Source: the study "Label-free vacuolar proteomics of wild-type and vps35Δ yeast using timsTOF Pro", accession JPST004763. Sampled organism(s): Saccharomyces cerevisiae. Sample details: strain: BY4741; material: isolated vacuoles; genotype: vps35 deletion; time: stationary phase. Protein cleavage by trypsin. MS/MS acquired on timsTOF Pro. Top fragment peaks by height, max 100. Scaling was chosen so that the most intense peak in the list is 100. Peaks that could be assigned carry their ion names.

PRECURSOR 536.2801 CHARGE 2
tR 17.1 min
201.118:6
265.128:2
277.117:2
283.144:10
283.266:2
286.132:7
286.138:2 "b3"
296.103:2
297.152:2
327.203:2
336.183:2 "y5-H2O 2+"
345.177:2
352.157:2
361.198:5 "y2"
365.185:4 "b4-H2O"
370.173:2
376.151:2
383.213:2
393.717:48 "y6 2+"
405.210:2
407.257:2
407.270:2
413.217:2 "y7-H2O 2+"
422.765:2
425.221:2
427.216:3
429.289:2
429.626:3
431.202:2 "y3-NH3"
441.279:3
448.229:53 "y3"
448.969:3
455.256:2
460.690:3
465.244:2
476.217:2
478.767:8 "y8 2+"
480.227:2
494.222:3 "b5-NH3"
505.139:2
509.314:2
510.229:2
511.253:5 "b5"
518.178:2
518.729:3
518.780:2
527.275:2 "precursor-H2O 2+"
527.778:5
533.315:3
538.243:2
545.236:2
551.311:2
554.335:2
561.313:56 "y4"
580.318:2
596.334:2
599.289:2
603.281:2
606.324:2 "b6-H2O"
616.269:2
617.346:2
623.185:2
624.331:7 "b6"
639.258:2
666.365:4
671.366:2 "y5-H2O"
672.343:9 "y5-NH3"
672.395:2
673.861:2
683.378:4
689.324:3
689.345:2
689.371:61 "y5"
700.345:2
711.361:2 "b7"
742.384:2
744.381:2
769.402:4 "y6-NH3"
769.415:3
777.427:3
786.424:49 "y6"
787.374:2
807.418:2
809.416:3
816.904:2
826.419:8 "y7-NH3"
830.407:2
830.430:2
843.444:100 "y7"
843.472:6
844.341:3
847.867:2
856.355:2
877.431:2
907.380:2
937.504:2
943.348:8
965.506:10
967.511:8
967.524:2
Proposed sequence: DLGPQISWR (high, 99%)
PTMs: none | Precursor mass error: -4.9 ppm | Intensity explained: 67% | Bonds covered: 7 of 8 | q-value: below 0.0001 | Source protein: Very-long-chain enoyl-CoA reductase (TSC13, Q99190) | Organism: Saccharomyces cerevisiae | Order taken from the database: W8-R9